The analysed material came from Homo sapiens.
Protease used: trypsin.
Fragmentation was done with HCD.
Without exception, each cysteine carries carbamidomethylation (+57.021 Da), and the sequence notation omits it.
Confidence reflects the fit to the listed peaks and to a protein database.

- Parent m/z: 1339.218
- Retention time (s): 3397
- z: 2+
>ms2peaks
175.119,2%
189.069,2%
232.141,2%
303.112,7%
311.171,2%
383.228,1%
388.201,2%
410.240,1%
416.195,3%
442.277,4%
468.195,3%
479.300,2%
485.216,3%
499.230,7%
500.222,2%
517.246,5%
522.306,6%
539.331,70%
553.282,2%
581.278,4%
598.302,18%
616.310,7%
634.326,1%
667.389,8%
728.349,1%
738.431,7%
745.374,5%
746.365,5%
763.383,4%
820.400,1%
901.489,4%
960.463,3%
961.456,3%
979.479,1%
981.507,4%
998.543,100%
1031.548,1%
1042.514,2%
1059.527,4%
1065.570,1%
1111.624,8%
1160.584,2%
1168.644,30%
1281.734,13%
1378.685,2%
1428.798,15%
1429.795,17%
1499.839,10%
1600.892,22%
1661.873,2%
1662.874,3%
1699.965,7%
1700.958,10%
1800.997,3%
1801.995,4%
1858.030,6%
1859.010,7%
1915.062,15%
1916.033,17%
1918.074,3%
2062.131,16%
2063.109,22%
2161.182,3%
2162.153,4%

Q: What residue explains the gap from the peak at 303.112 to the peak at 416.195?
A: The gap is 113.083, which matches leucine or isoleucine (L/I), residue mass 113.084.

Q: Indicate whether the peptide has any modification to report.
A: No, there is none to report.

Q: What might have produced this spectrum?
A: GMNLTVFGGTVTAFLGIPYAQPPLGR, probability 99%

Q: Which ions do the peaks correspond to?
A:
  175.119 y1
  232.141 y2
  442.277 y4
  539.331 y5
  667.389 y6
  738.431 y7
  901.489 y8
  998.543 y9
  1111.624 y10
  1168.644 y11
  1281.734 y12
  1428.798 y13
  1499.839 y14
  1600.892 y15
  1699.965 y16
  1800.997 y17
  1858.030 y18
  1915.062 y19
  2062.131 y20
  1031.548 y20^2
  2161.182 y21
  189.069 b2
  303.112 b3
  416.195 b4
  517.246 b5
  616.310 b6
  763.383 b7
  820.400 b8
  522.306 y5-17
  981.507 y9-17
  499.230 b5-18
  500.222 b5-17
  598.302 b6-18
  745.374 b7-18
  746.365 b7-17
  960.463 b10-18
  961.456 b10-17
  1059.527 b11-18
  1160.584 b12-18
  1378.685 b14-18
  1661.873 b17-18
  1662.874 b17-17
  388.201 a4
  1429.795 y13 M+1
  1700.958 y16 M+1
  1801.995 y17 M+1

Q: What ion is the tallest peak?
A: m/z 998.543 is due to y9, that is, the last 9 residues (PYAQPPLGR), charge 1+.

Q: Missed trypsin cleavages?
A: None were missed.

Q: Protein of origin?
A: Cholinesterase (BCHE, P06276), residues 43 to 68.

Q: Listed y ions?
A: y1, y2, y4, y5, y6, y7, y8, y9, y10, y11, y12, y13, y14, y15, y16, y17, y18, y19, y20 and y21.